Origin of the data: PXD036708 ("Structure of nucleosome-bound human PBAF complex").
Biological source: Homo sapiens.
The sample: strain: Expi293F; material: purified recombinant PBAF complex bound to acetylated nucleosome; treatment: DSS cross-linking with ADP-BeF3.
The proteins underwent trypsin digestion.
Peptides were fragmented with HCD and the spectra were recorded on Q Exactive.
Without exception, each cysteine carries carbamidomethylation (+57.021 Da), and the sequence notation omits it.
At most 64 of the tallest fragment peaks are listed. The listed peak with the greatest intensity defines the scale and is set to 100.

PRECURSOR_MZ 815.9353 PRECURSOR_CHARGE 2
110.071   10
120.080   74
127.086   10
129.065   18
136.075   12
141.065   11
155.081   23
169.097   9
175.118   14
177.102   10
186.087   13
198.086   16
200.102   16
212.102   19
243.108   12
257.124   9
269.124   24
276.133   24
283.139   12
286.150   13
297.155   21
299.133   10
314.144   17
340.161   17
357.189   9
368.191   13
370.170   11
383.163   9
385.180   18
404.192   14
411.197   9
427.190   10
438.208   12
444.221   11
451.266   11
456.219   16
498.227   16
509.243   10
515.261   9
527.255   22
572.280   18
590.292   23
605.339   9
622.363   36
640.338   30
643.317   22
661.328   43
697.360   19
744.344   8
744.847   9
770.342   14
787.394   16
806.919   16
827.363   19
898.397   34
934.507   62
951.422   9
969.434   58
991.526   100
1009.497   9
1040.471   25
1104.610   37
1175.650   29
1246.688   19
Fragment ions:
y1: 175.12
y6: 622.36
y10: 934.51
y11: 991.53
y12: 1104.61
y13: 1175.65
y14: 1246.69
b3: 186.09
b4: 243.11
b5: 314.14
b6: 385.18
b7: 456.22
b8: 527.26
b9: 640.34
b10: 697.36
b14: 1009.50
y4-NH3: 451.27
y6-NH3: 605.34
b7-H2O: 438.21
b8-H2O: 509.24
a5: 286.15
a6: 357.19
internal-AGA: 200.10
internal-GPG: 212.10
internal-GAGA: 257.12
internal-GPGG: 269.12
Candidates, best first:
1. GGAGAAAALGPGGTPGPPVR, firm
Formula: C70H115N23O22
Monoisotopic mass: 1629.8587 Da
Precursor error: -1.6 ppm
Bonds covered: 10 of 19
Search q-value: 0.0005
From protein: SWI/SNF-related matrix-associated actin-dependent regulator of chromatin subfamily D member 1 (SMARCD1, Q96GM5)
Location: 20-39
Neutral mass: 1629.856 Da
Termini: one end was not made by the enzyme
Residues whose order the peaks leave open: G1-A3, P11-T14, P15-V19